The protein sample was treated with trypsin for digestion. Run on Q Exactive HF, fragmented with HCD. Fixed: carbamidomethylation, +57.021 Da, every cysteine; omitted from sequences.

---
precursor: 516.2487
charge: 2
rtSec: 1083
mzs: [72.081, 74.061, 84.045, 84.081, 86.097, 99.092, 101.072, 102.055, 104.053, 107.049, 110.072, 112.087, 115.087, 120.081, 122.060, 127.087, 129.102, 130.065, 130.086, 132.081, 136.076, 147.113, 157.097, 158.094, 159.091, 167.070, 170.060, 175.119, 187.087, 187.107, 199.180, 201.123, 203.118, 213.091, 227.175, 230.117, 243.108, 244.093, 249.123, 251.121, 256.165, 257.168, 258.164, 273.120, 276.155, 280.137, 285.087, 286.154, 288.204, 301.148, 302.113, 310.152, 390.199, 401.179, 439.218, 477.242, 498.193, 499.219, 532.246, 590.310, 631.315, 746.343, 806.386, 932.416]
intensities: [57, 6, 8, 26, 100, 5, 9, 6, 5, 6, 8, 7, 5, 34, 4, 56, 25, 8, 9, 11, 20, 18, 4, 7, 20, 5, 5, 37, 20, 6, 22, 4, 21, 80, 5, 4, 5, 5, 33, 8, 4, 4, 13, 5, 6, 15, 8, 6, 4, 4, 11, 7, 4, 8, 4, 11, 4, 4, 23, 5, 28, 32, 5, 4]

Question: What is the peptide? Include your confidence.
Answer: VWDVGGQDR
Match probability: 0.99

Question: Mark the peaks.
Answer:
mz,ion
72.08,immonium V
175.12,y1
746.34,y7
631.32,y6
532.25,y5
159.09,immonium W
258.16,a2
101.07,immonium Q
401.18,b3
84.05,immonium Q-NH3
158.09,y1-NH3
112.09,immonium R-NH3
286.15,b2
273.12,y2-NH3
243.11,int(GGQ)
932.42,y8